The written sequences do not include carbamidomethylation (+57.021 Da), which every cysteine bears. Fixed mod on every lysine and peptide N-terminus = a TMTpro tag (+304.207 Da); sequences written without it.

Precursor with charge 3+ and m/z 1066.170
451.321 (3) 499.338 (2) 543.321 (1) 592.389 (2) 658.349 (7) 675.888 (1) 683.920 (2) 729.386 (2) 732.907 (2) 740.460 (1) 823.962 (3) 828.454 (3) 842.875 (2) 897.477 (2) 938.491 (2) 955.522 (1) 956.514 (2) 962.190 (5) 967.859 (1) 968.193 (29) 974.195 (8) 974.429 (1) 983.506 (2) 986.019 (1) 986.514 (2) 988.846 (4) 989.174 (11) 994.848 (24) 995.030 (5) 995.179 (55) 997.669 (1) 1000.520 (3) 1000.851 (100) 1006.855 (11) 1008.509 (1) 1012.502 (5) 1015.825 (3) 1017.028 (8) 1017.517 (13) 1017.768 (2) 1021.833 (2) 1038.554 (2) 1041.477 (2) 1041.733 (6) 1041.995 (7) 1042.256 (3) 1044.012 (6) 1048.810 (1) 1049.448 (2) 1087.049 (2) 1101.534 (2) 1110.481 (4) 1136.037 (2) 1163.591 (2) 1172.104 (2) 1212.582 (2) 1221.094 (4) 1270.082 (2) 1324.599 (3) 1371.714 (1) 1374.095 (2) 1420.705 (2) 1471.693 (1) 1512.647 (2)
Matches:
#1 THDAVS[+79.9663]DNNNS[+79.9663]INS[+79.9663]SVNKK (prob. 0.80)
#2 THDAVS[+79.9663]DNNNS[+79.9663]INSS[+79.9663]VNKK (prob. 0.15)
Too few site-determining ions to place the modification firmly.
What each peak is under the best match:
451.321 (3) [y1] 499.338 (2) [y3++] 543.321 (1) [b2] 592.389 (2) [y5++] 658.349 (7) [b3] 675.888 (1) [y6++] 683.920 (2) [y7-H3PO4++] 729.386 (2) [b4] 732.907 (2) [y7++] 740.460 (1) [y8-H3PO4++] 823.962 (3) [y9-H3PO4++] 828.454 (3) [b5] 842.875 (2) [none] 897.477 (2) [b6-H3PO4] 938.491 (2) [none] 955.522 (1) [none] 956.514 (2) [none] 962.190 (5) [none] 967.859 (1) [none] 968.193 (29) [none] 974.195 (8) [none] 974.429 (1) [none] 983.506 (2) [none] 986.019 (1) [none] 986.514 (2) [none] 988.846 (4) [none] 989.174 (11) [none] 994.848 (24) [none] 995.030 (5) [y12-H3PO4++] 995.179 (55) [none] 997.669 (1) [y3] 1000.520 (3) [none] 1000.851 (100) [none] 1006.855 (11) [none] 1008.509 (1) [none] 1012.502 (5) [b7-H3PO4] 1015.825 (3) [none] 1017.028 (8) [none] 1017.517 (13) [none] 1017.768 (2) [none] 1021.833 (2) [none] 1038.554 (2) [none] 1041.477 (2) [none] 1041.733 (6) [none] 1041.995 (7) [none] 1042.256 (3) [none] 1044.012 (6) [y12++] 1048.810 (1) [none] 1049.448 (2) [none] 1087.049 (2) [none] 1101.534 (2) [y13++] 1110.481 (4) [b7] 1136.037 (2) [y14-H3PO4++] 1163.591 (2) [none] 1172.104 (2) [none] 1212.582 (2) [none] 1221.094 (4) [y16-H3PO4++] 1270.082 (2) [y16++] 1324.599 (3) [b18-H3PO4++] 1371.714 (1) [none] 1374.095 (2) [none] 1420.705 (2) [none] 1471.693 (1) [none] 1512.647 (2) [none]

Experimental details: In terms of species, the sample is from Plasmodium falciparum 3D7. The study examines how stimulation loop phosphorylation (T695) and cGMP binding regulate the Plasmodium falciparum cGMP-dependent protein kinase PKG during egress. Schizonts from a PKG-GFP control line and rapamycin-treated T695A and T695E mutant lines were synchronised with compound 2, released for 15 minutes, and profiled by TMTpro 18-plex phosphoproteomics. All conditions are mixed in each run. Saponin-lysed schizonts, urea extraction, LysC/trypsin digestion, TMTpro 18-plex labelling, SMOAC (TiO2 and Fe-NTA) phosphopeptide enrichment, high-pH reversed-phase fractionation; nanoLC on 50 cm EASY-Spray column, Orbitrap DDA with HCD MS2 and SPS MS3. Conditions of this sample: strain: 3D7; material: schizonts; treatment: compound 2 for 2 h then washout for 15 min; extract: phosphopeptides (SMOAC TiO2 and Fe-NTA), high pH reversed-phase fraction; tmt mix: PKG-GFP control, pkg T695A and pkg T695E lines (rapamycin treated), 3 biological x 2 technical replicates; fraction: 4. The proteins had been digested by trypsin. Spectra were recorded on Orbitrap Eclipse using CID fragmentation.